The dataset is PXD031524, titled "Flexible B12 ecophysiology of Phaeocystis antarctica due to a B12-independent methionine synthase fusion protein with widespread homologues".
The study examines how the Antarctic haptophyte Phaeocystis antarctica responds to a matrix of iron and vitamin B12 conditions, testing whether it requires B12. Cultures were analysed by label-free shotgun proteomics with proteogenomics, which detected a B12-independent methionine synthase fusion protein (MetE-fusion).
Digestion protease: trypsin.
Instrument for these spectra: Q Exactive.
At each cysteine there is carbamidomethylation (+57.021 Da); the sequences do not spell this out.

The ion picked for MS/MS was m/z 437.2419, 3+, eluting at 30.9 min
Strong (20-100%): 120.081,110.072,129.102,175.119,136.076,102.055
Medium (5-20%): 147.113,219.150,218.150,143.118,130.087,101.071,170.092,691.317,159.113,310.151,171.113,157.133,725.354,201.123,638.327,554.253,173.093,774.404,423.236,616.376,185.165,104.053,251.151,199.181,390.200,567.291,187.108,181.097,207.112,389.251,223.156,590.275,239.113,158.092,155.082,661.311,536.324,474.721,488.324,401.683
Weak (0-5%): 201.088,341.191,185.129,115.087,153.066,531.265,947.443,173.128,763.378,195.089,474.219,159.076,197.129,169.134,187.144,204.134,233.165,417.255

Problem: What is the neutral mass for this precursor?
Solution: Result 1308.704 Da; calc: (m/z − 1.00728) × 3.

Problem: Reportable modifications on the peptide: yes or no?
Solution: No modifications to list.

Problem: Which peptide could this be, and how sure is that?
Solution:
  IATHILAAEGDAK, probability 0.99

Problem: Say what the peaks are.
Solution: imm. H 110.072, y1-18 129.102, imm. E 102.055, y1 147.113, y2 218.150, y1-17 130.087, internal-ATH 310.151, a2 157.133, y2-17 201.123, y8 774.404, b4 423.236, y4 390.200, y6 590.275, y7 661.311, b5 536.324, b2 185.129

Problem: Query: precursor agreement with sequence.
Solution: Calculated m/z 437.2419 implies an error of +0.1 ppm.